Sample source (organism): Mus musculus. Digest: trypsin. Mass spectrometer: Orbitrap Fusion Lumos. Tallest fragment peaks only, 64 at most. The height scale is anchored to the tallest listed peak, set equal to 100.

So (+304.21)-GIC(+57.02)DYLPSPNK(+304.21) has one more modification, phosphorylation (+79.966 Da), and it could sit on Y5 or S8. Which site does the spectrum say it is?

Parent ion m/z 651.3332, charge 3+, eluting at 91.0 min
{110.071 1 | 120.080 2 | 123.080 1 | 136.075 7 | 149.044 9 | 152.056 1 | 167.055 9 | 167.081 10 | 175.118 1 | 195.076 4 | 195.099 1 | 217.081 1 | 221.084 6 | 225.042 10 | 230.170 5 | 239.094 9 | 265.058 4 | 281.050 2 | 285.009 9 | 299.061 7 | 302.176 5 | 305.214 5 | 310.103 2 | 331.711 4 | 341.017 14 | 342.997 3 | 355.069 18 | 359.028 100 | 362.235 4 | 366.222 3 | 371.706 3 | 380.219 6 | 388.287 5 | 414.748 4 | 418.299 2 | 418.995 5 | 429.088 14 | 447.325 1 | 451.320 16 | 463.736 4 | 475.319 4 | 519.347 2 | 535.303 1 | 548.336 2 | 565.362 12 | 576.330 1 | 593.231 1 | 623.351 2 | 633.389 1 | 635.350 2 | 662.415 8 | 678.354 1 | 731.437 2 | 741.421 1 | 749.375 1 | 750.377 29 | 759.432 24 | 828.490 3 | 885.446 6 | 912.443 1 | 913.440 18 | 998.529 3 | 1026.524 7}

The modification resides on S8; written in full, (+304.21)-GIC(+57.02)DYLPS(+79.97)PNK(+304.21). Fits S8, not Y5: y5(2+) at 463.736, b5 at 913.440 and b6 at 1026.524.

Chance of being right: 0.99
Ion assignments: Imm-Y (136.075), whole tag (305.214), y3(2+) (331.711), b1 (362.235), y4-98(2+) (366.222), y5-98(2+) (414.748), a2 (447.325), y1 (451.320), y5(2+) (463.736), b2 (475.319), y2-17 (548.336), y2 (565.362), b3 (635.350), y3 (662.415), y4-98 (731.437), b4 (750.377), y5-98 (828.490), a5 (885.446), b5 (913.440), a6 (998.529), b6 (1026.524)